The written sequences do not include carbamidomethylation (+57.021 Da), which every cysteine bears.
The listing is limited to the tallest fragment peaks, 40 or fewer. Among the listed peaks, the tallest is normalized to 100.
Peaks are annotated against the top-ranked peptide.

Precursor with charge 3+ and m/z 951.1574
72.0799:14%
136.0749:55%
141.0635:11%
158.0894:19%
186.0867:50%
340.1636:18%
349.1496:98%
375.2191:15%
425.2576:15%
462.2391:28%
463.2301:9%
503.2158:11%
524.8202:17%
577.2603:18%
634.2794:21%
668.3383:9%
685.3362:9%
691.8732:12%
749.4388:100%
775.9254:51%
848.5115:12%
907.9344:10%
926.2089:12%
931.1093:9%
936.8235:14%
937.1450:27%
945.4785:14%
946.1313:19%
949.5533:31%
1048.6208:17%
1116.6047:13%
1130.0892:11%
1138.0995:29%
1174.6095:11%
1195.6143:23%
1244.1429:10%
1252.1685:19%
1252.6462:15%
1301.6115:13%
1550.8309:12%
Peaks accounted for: 72.0799 [immonium V]; 136.0749 [immonium Y]; 158.0894 [a2]; 186.0867 [b2]; 340.1636 [int(PAGN)]; 349.1496 [b3]; 375.2191 [y6(2+)]; 425.2576 [y3]; 462.2391 [b4]; 524.8202 [y9(2+)]; 577.2603 [b5]; 634.2794 [b6]; 668.3383 [int(PK[Carbamyl]EAAQ)]; 691.8732 [y12(2+)]; 749.4388 [y6]; 775.9254 [y14(2+)]; 848.5115 [y7]; 945.4785 [p-NH3(3+)]; 949.5533 [y8]; 1048.6208 [y9]; 1138.0995 [y21(2+)]; 1195.6143 [y22(2+)]; 1252.1685 [y23(2+)]; 1301.6115 [b12]; 1550.8309 [y14]
Peptide: NAYLDGPK[Carbamyl]EAAQPAGNYVTVPLNIHR 30%

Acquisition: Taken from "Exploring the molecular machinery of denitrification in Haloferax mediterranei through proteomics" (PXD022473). The biological material was derived from Haloferax mediterranei ATCC 33500. Sample conditions: strain: R-4 (ATCC 33500); material: membrane fraction (detergent micelles); genotype: wild type; treatment: anaerobic with 50 mM nitrate (denitrifying); time: 6 days anaerobic incubation; medium: 20% salt water with 0.5% yeast extract; extract: Triton X-100 solubilised membrane proteins; method: reversed-phase peptide LC, positive ESI QTOF, Auto MS/MS. Proteins were proteolysed with trypsin. The peptide ions were fragmented by CID.